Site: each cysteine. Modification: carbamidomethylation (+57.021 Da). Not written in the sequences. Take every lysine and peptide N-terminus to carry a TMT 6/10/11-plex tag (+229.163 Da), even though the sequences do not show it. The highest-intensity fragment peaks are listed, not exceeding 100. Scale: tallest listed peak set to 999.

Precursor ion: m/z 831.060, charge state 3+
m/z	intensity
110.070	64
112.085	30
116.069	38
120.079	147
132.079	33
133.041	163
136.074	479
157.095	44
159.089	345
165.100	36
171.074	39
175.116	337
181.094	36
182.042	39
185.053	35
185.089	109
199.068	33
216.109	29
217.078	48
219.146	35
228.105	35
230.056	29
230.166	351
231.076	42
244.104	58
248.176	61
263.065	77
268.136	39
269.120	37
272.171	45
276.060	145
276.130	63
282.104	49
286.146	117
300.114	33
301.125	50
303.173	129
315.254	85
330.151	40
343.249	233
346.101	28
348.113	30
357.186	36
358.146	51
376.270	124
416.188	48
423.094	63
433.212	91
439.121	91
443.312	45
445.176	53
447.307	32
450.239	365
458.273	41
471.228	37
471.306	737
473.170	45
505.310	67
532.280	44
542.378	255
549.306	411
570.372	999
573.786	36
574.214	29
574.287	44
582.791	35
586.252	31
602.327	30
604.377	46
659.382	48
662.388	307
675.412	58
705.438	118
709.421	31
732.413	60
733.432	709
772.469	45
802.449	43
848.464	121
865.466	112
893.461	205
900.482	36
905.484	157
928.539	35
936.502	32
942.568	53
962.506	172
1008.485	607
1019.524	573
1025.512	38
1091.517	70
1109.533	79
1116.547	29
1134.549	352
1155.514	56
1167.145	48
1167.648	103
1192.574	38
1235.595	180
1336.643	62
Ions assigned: 175.116 [y1], 303.173 [y2], 450.239 [y3], 549.306 [y4], 662.388 [y5], 848.464 [y6], 905.484 [y7], 962.506 [y8], 1019.524 [y9], 1134.549 [y10], 1235.595 [y11], 1336.643 [y12], 343.249 [b1], 471.306 [b2], 570.372 [b3], 733.432 [b4], 893.461 [b5], 1008.485 [b6], 1155.514 [b7], 286.146 [y2-NH3], 433.212 [y3-NH3], 532.280 [y4-NH3], 1116.547 [y10-H2O], 1091.517 [b7-CH4SO], 1192.574 [b8-CH4SO], 315.254 [a1], 443.312 [a2], 542.378 [a3], 705.438 [a4], 865.466 [a5], 199.068 [TD-H2O internal], 216.109 [GW-CO internal], 217.078 [TD internal], 244.104 [GW internal], 263.065 [DM[+15.9949] internal], 276.060 [CD internal], 276.130 [FQ internal], 301.125 [GGW internal], 357.186 [GWI internal], 358.146 [GGGW internal], 423.094 [CDM[+15.9949] internal], 439.121 [YCD internal], 112.085 [immonium R-NH3], 120.079 [immonium F], 133.041 [immonium C(cam)], 136.074 [immonium Y], 159.089 [immonium W], 230.166 [whole tag]
ID: LQVYCDM[+15.9949]TTDGGGWIVFQR
Match probability: 99%
Close rivals: none
Theoretical neutral mass: 2490.1875 Da | Share of listed intensity explained: 81% | Bond coverage: 18 of 18 | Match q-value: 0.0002 | Taxon: Mus musculus | Observed mass: 2490.158 Da | Order not fixed by the main ion series: none

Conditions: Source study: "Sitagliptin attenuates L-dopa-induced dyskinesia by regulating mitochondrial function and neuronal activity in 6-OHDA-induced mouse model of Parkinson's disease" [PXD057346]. Organism: Mus musculus. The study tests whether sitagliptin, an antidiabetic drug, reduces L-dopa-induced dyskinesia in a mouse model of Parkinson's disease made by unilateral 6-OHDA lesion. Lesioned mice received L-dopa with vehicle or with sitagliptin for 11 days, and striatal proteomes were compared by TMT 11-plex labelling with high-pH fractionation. Sample conditions: run type: fraction series; material: striatum; mixed conditions: vehicle + L-dopa and sitagliptin + L-dopa; fraction: fraction 09. Digestion was done with trypsin. Instrument and fragmentation method: Orbitrap Exploris 240, HCD.